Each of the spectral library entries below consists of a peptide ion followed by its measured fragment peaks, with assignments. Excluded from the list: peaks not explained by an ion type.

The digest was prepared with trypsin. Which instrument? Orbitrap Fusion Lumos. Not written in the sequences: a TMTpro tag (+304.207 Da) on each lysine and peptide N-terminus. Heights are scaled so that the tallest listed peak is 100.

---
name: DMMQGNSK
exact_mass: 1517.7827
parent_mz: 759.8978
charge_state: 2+
mzs: [305.215,420.242,451.319,538.355,551.283,652.395,654.327,682.324,709.417,751.385,810.379,820.450,837.476,867.403,968.517,981.448,1068.478,1082.526,1099.560]
intensities: [25,100,38,36,52,24,15,51,71,26,69,19,37,22,23,29,21,9,49]
assignment: ["cleaved tag","b1","y1","y2","b2","y3","a3","b3","y4","prec-NH3(2+)","b4","y5-NH3","y5","b5","y6","b6","b7","y7-NH3","y7"]
Reliability: 0.99

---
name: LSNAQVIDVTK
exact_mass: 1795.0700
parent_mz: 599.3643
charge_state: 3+
mzs: [305.214,418.299,451.320,552.369,619.373,651.436,690.410,766.464,818.473]
intensities: [44,34,100,49,24,15,19,20,46]
assignment: ["cleaved tag","b1","y1","y2","b3","y3","b4","y4","b5"]
Reliability: 0.99